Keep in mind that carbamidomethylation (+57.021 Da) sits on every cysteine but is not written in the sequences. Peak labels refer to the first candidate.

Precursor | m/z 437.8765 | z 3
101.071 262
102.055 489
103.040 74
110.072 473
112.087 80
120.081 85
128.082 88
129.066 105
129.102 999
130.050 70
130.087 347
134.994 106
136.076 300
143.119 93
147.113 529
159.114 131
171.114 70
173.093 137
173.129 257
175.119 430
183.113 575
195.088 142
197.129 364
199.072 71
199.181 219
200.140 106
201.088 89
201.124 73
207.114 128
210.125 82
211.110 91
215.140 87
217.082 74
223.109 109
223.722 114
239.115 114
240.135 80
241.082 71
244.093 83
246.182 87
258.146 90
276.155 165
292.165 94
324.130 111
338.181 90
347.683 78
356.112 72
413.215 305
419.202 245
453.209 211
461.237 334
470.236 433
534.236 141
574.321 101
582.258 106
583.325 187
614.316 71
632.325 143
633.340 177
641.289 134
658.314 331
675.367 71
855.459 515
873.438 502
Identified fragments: y(1) +K 147.113, y(2) +E 276.155, y(3) +H 413.215, y(3)^2 207.114, y(4) +G 470.236, y(5) +L 583.325, y(5)^2 292.165, y(1)-H2O 129.102, y(1)-NH3 130.087, y(2)-H2O 258.146, y(6)-H2O^2 347.683, y(9)-NH3^2 534.236, b(2)-H2O 210.125, b(2)-NH3 211.110, b(3)-H2O 338.181, b(4)-H2O 453.209, b(5)-H2O 582.258, a(1) 101.071, a(2) 200.140, internal GHE 324.130, immonium E 102.055, immonium H 110.072
Ranked matches:
1) QVQDEELGHEK, probability 0.99
Modified residues: none | Molecular formula: C54H86N16O22 | Calculated monoisotopic mass: 1310.6103 Da | Precursor error: -2.0 ppm | Share of listed intensity explained: 44% | Bond coverage: 5 of 10 | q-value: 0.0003 | Observed mass: 1310.608 Da | Order not shown by the fragments: Q1-E6

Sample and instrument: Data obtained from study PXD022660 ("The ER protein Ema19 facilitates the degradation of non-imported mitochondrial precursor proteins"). Species in the dataset: Chlamydomonas reinhardtii and Saccharomyces cerevisiae. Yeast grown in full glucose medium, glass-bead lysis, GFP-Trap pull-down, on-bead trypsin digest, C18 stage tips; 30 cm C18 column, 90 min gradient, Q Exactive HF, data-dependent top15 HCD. The sample: material: cell lysate; medium: full medium with 2% glucose; extract: GFP-Trap co-immunoprecipitation, on-bead tryptic digest. Digestion of the proteins employed trypsin. Instrument for these spectra: Q Exactive HF. Charge deconvolution was applied to those fragments whose charge was readable.